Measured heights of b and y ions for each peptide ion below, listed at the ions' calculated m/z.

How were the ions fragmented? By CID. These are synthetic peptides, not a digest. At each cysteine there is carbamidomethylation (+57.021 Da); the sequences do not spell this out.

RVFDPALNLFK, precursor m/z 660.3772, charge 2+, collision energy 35
{256.1768, 1} <b2>
{294.1812, 56} <y2>
{308.1661, 3} <b5 2+>
{353.2183, 8} <y6 2+>
{400.2267, 15} <b7 2+>
{403.2452, 18} <b3>
{407.2653, 34} <y3>
{457.2481, 71} <b8 2+>
{459.2582, 15} <y8 2+>
{513.7902, 135} <b9 2+>
{518.2722, 999} <b4>
{521.3082, 59} <y4>
{582.3266, 26} <y10 2+>
{587.3244, 85} <b10 2+>
{615.3250, 66} <b5>
{634.3923, 54} <y5>
{686.3621, 78} <b6>
{705.4294, 8} <y6>
{799.4461, 85} <b7>
{802.4822, 866} <y7>
{913.4890, 115} <b8>
{917.5091, 27} <y8>
{1026.5731, 146} <b9>
{1163.6459, 29} <y10>
{1173.6415, 97} <b10>

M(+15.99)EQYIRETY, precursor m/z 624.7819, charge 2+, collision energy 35
{182.0812, 28} <y1>
{277.0853, 108} <b2>
{283.1288, 62} <y2>
{284.6399, 5} <y4 2+>
{341.1819, 34} <y5 2+>
{405.1439, 207} <b3>
{412.1714, 18} <y3>
{419.1998, 38} <b6 2+>
{422.7136, 4} <y6 2+>
{486.7429, 19} <y7 2+>
{534.2449, 999} <b8 2+>
{551.2642, 21} <y8 2+>
{568.2072, 828} <b4>
{568.2725, 828} <y4>
{681.2913, 537} <b5>
{681.3566, 537} <y5>
{837.3923, 132} <b6>
{844.4199, 362} <y6>
{966.4349, 155} <b7>
{972.4785, 226} <y7>
{1067.4827, 111} <b8>
{1101.5211, 16} <y8>

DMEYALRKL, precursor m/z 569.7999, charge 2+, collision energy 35
{247.0747, 210} <b2>
{260.1969, 70} <y2>
{265.1947, 18} <y4 2+>
{376.1173, 223} <b3>
{382.2449, 112} <y6 2+>
{416.2980, 174} <y3>
{446.7662, 327} <y7 2+>
{504.2526, 400} <b8 2+>
{512.2864, 999} <y8 2+>
{529.3820, 252} <y4>
{539.1806, 127} <b4>
{600.4191, 438} <y5>
{610.2177, 63} <b5>
{723.3018, 34} <b6>
{763.4825, 637} <y6>
{879.4029, 197} <b7>
{892.5251, 336} <y7>
{1007.4979, 89} <b8>
{1023.5656, 5} <y8>

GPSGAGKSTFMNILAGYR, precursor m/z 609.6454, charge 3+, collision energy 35
{175.1190, 5} <y1>
{198.1055, 2} <y3 2+>
{242.1135, 18} <b3>
{278.1479, 1} <b7 2+>
{290.1661, 12} <y5 2+>
{299.1350, 10} <b4>
{338.1823, 52} <y2>
{346.7081, 15} <y6 2+>
{370.1721, 48} <b5>
{372.1878, 3} <b9 2+>
{395.2037, 533} <y3>
{403.7296, 23} <y7 2+>
{427.1936, 21} <b6>
{445.7220, 20} <b10 2+>
{466.2408, 650} <y4>
{469.2498, 61} <y8 2+>
{511.2422, 80} <b11 2+>
{542.7841, 47} <y9 2+>
{555.2885, 95} <b7>
{568.2637, 184} <b12 2+>
{579.3250, 999} <y5>
{593.3079, 73} <y10 2+>
{624.8057, 476} <b13 2+>
{636.8239, 11} <y11 2+>
{642.3206, 21} <b8>
{681.3477, 353} <b14 2+>
{692.4090, 118} <y6>
{700.8714, 12} <y12 2+>
{716.8663, 429} <b15 2+>
{729.3821, 144} <y13 2+>
{743.3682, 34} <b9>
{745.3770, 33} <b16 2+>
{764.9007, 57} <y14 2+>
{793.4114, 148} <y15 2+>
{806.4519, 163} <y7>
{826.9087, 28} <b17 2+>
{836.9274, 142} <y16 2+>
{890.4366, 67} <b10>
{937.4924, 33} <y8>
{1021.4772, 54} <b11>
{1084.5608, 8} <y9>
{1135.5200, 22} <b12>
{1248.6041, 11} <b13>
{1272.6405, 1} <y11>

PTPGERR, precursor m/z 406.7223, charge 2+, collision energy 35
{175.1190, 141} <y1>
{199.1077, 165} <b2>
{259.1457, 7} <y4 2+>
{296.1605, 15} <b3>
{307.6721, 999} <y5 2+>
{331.2201, 373} <y2>
{353.1819, 9} <b4>
{358.1959, 113} <y6 2+>
{460.2627, 10} <y3>
{482.2245, 185} <b5>
{517.2841, 25} <y4>
{614.3369, 261} <y5>
{638.3256, 59} <b6>
{715.3846, 13} <y6>

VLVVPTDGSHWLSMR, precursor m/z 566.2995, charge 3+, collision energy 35
{175.1190, 3} <y1>
{197.0994, 1} <y3 2+>
{213.1598, 93} <b2>
{306.1594, 7} <y2>
{312.2282, 84} <b3>
{346.6811, 1} <y5 2+>
{393.1915, 3} <y3>
{411.2966, 56} <b4>
{458.7265, 1} <y7 2+>
{487.2373, 15} <y8 2+>
{503.2718, 1} <b10 2+>
{508.3493, 39} <b5>
{544.7507, 11} <y9 2+>
{595.2746, 7} <y10 2+>
{596.3115, 40} <b11 2+>
{609.3970, 7} <b6>
{643.8010, 580} <y11 2+>
{652.8535, 5} <b12 2+>
{692.3549, 4} <y5>
{693.3351, 322} <y12 2+>
{696.3695, 3} <b13 2+>
{724.4240, 4} <b7>
{742.8694, 999} <y13 2+>
{781.4454, 2} <b8>
{799.4114, 16} <y14 2+>
{829.4138, 1} <y6>
{868.4775, 1} <b9>
{916.4458, 1} <y7>
{973.4672, 5} <y8>
{1005.5364, 1} <b10>
{1088.4941, 1} <y9>
{1286.5946, 2} <y11>

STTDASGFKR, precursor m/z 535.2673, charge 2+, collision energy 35
{175.1190, 92} <y1>
{189.0870, 139} <b2>
{290.1347, 8} <b3>
{297.6715, 14} <y5 2+>
{303.2139, 65} <y2>
{333.1901, 222} <y6 2+>
{390.7036, 181} <y7 2+>
{405.1616, 142} <b4>
{441.2274, 999} <y8 2+>
{448.2114, 16} <b9 2+>
{450.2823, 71} <y3>
{476.1987, 61} <b5>
{491.7513, 271} <y9 2+>
{507.3038, 331} <y4>
{563.2308, 23} <b6>
{594.3358, 566} <y5>
{620.2522, 12} <b7>
{665.3729, 596} <y6>
{767.3206, 36} <b8>
{780.3999, 366} <y7>
{881.4476, 373} <y8>
{895.4156, 18} <b9>
{982.4952, 2} <y9>

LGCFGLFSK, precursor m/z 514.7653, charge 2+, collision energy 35
{147.1128, 5} <y1>
{171.1128, 63} <b2>
{234.1448, 95} <y2>
{276.1630, 2} <y5 2+>
{331.1435, 279} <b3>
{349.6972, 2} <y6 2+>
{381.2133, 212} <y3>
{429.7126, 999} <y7 2+>
{458.2233, 41} <y8 2+>
{478.2119, 95} <b4>
{494.2973, 74} <y4>
{535.2333, 30} <b5>
{551.3188, 475} <y5>
{648.3174, 112} <b6>
{698.3872, 633} <y6>
{795.3858, 83} <b7>
{858.4178, 342} <y7>
{882.4178, 41} <b8>
{915.4393, 377} <y8>

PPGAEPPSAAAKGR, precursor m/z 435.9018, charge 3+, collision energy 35
{175.1190, 29} <y1>
{180.6213, 13} <y3 2+>
{195.1128, 40} <b2>
{216.1399, 69} <y4 2+>
{232.1404, 159} <y2>
{251.6584, 200} <y5 2+>
{287.1770, 174} <y6 2+>
{323.1714, 95} <b4>
{360.2354, 293} <y3>
{379.2194, 140} <y8 2+>
{427.7458, 999} <y9 2+>
{431.2725, 445} <y4>
{452.2140, 411} <b5>
{492.2671, 39} <y10 2+>
{502.3096, 448} <y5>
{527.7856, 85} <y11 2+>
{537.7825, 1} <b12 2+>
{549.2667, 196} <b6>
{556.2964, 597} <y12 2+>
{573.3467, 204} <y6>
{604.8228, 885} <y13 2+>
{646.3195, 2} <b7>
{660.3787, 187} <y7>
{733.3515, 140} <b8>
{757.4315, 88} <y8>
{804.3887, 214} <b9>
{854.4843, 152} <y9>
{875.4258, 75} <b10>
{946.4629, 56} <b11>
{983.5269, 3} <y10>
{1054.5640, 1} <y11>
{1111.5854, 1} <y12>

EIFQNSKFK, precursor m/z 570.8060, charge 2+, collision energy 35
{243.1339, 122} <b2>
{255.1577, 4} <y4 2+>
{294.1812, 216} <y2>
{312.1792, 16} <y5 2+>
{376.2085, 44} <y6 2+>
{390.2024, 52} <b3>
{422.2762, 54} <y3>
{424.2191, 19} <b7 2+>
{449.7427, 999} <y7 2+>
{497.7533, 16} <b8 2+>
{506.2847, 275} <y8 2+>
{509.3082, 159} <y4>
{518.2609, 29} <b4>
{623.3511, 400} <y5>
{632.3038, 27} <b5>
{719.3359, 35} <b6>
{751.4097, 320} <y6>
{847.4308, 45} <b7>
{898.4781, 758} <y7>
{994.4993, 153} <b8>
{1011.5622, 7} <y8>

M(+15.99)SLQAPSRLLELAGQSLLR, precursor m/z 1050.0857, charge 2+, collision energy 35
{348.1588, 12} <b3>
{401.2871, 30} <y3>
{476.2173, 33} <b4>
{488.3191, 45} <y4>
{547.2545, 32} <b5>
{550.3271, 47} <y10 2+>
{557.3079, 34} <b10 2+>
{616.3777, 44} <y5>
{621.8292, 32} <b11 2+>
{644.3073, 18} <b6>
{673.3992, 161} <y6>
{678.3712, 56} <b12 2+>
{684.9197, 101} <y12 2+>
{713.8898, 115} <b13 2+>
{728.4357, 37} <y13 2+>
{731.3392, 48} <b7>
{742.4005, 47} <b14 2+>
{744.4363, 137} <y7>
{776.9621, 97} <y14 2+>
{806.4298, 86} <b15 2+>
{812.4807, 140} <y15 2+>
{849.9458, 34} <b16 2+>
{857.5203, 999} <y8>
{876.5099, 84} <y16 2+>
{887.4404, 77} <b8>
{906.4879, 129} <b17 2+>
{933.0520, 240} <y17 2+>
{963.0298, 87} <b18 2+>
{976.5680, 202} <y18 2+>
{986.5629, 822} <y9>
{1099.6470, 166} <y10>
{1113.6085, 63} <b10>
{1212.7311, 196} <y11>
{1242.6511, 549} <b11>
{1355.7351, 96} <b12>
{1368.8322, 10} <y12>
{1426.7722, 87} <b13>
{1455.8641, 69} <y13>
{1483.7937, 41} <b14>
{1552.9170, 37} <y14>
{1611.8523, 87} <b15>
{1698.8843, 26} <b16>
{1752.0127, 6} <y16>
{1811.9684, 20} <b17>
{1925.0525, 82} <b18>
{1952.1288, 3} <y18>

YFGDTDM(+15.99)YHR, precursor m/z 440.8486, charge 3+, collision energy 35
{175.1190, 20} <y1>
{238.1242, 8} <y3 2+>
{311.1390, 165} <b2>
{312.1779, 45} <y2>
{368.1605, 13} <b3>
{369.1554, 22} <y5 2+>
{419.6793, 172} <y6 2+>
{475.2412, 21} <y3>
{477.1927, 24} <y7 2+>
{483.1874, 12} <b4>
{505.7035, 999} <y8 2+>
{573.7135, 6} <b9 2+>
{579.2377, 214} <y9 2+>
{584.2351, 6} <b5>
{622.2766, 20} <y4>
{699.2620, 27} <b6>
{737.3035, 3} <y5>
{838.3512, 3} <y6>
{846.2974, 1} <b7>
{953.3782, 1} <y7>
{1010.3996, 1} <y8>

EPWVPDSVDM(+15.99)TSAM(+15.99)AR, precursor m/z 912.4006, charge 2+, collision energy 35
{393.1915, 11} <y3>
{413.1819, 14} <b3>
{464.2286, 20} <y4>
{507.2232, 1} <y9 2+>
{512.2504, 53} <b4>
{551.2606, 28} <y5>
{609.3031, 2} <b5>
{652.3083, 25} <y6>
{656.7791, 300} <y12 2+>
{706.3132, 85} <y13 2+>
{724.3301, 12} <b6>
{799.3437, 87} <y7>
{799.3529, 87} <y14 2+>
{811.3621, 4} <b7>
{847.8793, 5} <y15 2+>
{1013.4390, 21} <y9>
{1025.4574, 9} <b9>
{1100.4711, 67} <y10>
{1172.4928, 1} <b10>
{1215.4980, 21} <y11>
{1273.5405, 2} <b11>
{1312.5508, 999} <y12>
{1360.5725, 2} <b12>
{1411.6191, 20} <y13>
{1431.6096, 3} <b13>
{1578.6450, 2} <b14>
{1597.6985, 7} <y14>
{1649.6821, 2} <b15>